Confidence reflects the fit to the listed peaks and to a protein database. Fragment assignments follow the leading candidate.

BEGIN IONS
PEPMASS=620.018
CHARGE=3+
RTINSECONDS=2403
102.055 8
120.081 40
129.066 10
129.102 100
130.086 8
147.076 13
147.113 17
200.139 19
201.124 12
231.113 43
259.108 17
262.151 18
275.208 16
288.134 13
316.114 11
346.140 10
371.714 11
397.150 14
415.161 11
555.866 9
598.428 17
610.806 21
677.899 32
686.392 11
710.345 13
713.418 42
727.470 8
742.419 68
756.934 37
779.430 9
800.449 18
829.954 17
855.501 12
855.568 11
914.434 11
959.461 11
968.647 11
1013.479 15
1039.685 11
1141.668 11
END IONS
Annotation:
742.419,y7
200.139,b2
829.954,y15++
855.501,y8
1141.668,y11
371.714,y7++
686.392,y13++
779.430,y14++
Candidate: AKTWMVGTKLPNSVLGR (prob. 0.90)
PTMs: none
Chemical formula: C83H140N24O22S
Matched intensity: 20%
Backbone bonds with an ion: 6 of 16
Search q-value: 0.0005
Protein: EH domain-containing protein 2 (EHD2, Q9NZN4)
Residues: 472-488

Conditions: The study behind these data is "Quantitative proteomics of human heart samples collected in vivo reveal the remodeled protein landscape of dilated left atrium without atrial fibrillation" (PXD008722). The sample was sourced from Homo sapiens. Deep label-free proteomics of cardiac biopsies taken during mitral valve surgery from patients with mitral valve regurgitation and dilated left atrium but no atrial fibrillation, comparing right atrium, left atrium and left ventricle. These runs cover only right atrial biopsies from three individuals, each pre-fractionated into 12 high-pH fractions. Conditions of this sample: material: right atrium biopsy; clinical group: mitral valve regurgitation; fraction: 7. The enzyme used for digestion was trypsin. Recorded with HCD fragmentation (instrument: Q Exactive).